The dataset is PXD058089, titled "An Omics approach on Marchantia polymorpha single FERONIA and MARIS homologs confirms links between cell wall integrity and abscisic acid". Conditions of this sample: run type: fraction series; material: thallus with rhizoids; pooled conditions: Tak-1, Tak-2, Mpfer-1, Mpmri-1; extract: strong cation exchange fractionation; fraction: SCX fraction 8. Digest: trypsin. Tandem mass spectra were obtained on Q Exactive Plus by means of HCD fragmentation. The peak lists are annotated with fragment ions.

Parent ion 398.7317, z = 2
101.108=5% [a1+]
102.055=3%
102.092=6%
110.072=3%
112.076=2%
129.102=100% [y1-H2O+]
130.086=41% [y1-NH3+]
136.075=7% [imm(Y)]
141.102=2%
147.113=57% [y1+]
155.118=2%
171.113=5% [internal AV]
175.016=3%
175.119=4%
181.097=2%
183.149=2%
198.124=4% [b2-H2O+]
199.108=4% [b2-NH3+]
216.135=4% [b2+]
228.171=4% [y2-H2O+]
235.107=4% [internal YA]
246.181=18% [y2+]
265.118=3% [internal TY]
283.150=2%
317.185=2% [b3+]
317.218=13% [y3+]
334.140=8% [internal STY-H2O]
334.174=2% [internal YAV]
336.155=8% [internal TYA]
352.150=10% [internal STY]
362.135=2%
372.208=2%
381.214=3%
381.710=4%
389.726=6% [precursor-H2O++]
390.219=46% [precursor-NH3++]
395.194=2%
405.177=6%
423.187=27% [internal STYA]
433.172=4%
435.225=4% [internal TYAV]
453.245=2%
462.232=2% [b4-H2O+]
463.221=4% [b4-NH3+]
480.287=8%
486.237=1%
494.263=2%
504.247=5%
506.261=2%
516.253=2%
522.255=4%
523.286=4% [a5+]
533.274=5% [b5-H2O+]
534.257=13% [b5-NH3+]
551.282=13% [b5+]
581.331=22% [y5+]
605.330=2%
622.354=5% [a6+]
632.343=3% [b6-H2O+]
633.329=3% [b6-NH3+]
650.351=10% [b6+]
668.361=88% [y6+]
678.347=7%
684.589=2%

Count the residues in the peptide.
It contains 7 residues.

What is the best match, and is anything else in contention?
KSTYAVK
Chance of being right: 0.99
Not ruled out: -

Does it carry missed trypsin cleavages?
Yes; the enzyme missed 1, after K1.

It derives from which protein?
pyridoxal 5'-phosphate synthase (glutamine hydrolyzing) (AXG93_2590s1040, A0A176VQC0), residues 20 to 26.

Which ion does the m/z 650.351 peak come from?
m/z 650.351 is b6+: the first 6 residues (KSTYAV), charge 1+.

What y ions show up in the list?
y1, y2, y3, y5 and y6.